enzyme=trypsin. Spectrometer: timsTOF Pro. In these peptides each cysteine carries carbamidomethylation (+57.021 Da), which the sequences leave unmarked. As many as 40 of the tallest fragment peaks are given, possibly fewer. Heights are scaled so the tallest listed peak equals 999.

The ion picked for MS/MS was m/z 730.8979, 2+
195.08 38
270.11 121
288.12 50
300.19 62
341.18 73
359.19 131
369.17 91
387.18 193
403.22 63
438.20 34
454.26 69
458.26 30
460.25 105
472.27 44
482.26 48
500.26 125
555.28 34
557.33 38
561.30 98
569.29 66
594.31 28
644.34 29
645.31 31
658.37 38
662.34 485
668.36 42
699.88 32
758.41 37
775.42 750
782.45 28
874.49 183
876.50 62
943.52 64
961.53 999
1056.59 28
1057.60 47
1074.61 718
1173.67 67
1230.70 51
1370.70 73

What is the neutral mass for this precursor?
In daltons, 1459.781, from (m/z − 1.00728) × 2.

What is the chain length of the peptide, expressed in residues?
The peptide has 14 residues.

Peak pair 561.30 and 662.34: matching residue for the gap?
Between the peaks lies a gap of 101.04, matching threonine (T), for which the residue mass is 101.05.

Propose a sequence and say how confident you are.
ETGVISVLTTGLDR
Probability: 99%

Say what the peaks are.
{"b3-H2O": 270.11, "b3": 288.12, "a4": 359.19, "b4-H2O": 369.17, "b4": 387.18, "y3": 403.22, "y4": 460.25, "a5": 472.27, "b5-H2O": 482.26, "b5": 500.26, "y5": 561.30, "b6-H2O": 569.29, "y6-H2O": 644.34, "y6-NH3": 645.31, "y6": 662.34, "b7-H2O": 668.36, "y7-NH3": 758.41, "y7": 775.42, "y8": 874.49, "y9-H2O": 943.52, "y9": 961.53, "y10-H2O": 1056.59, "y10-NH3": 1057.60, "y10": 1074.61, "y11": 1173.67, "y12": 1230.70}

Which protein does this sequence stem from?
Cadherin-1 (CDH1, Q6R8F2), residues 322 to 335.